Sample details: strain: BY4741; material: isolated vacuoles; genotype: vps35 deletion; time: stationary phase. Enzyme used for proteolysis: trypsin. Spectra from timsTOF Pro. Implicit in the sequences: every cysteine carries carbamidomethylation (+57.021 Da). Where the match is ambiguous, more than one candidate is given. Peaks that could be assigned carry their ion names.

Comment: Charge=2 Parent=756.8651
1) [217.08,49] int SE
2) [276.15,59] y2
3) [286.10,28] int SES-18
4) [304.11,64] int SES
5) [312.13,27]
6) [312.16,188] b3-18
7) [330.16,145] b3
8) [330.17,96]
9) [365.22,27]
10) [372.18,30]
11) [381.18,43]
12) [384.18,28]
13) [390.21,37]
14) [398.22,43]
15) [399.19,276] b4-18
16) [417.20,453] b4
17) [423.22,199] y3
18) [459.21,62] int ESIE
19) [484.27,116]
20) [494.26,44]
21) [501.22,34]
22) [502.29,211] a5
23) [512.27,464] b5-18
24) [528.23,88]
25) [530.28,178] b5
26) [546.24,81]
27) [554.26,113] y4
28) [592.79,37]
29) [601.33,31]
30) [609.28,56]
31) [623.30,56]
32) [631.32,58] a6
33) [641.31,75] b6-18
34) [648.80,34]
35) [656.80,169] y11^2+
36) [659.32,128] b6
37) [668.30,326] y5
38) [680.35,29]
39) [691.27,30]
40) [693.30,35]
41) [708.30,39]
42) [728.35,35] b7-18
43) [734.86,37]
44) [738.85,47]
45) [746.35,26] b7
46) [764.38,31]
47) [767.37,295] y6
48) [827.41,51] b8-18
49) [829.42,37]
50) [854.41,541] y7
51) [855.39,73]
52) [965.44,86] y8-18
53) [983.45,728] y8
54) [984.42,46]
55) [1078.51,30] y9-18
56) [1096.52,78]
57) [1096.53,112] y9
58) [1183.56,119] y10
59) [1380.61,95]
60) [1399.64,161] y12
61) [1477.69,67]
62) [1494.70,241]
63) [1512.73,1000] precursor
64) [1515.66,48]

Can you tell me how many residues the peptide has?
13 residues long.

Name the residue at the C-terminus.
The residue is lysine (K).

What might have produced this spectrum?
LSESIESVNMFEK (99%)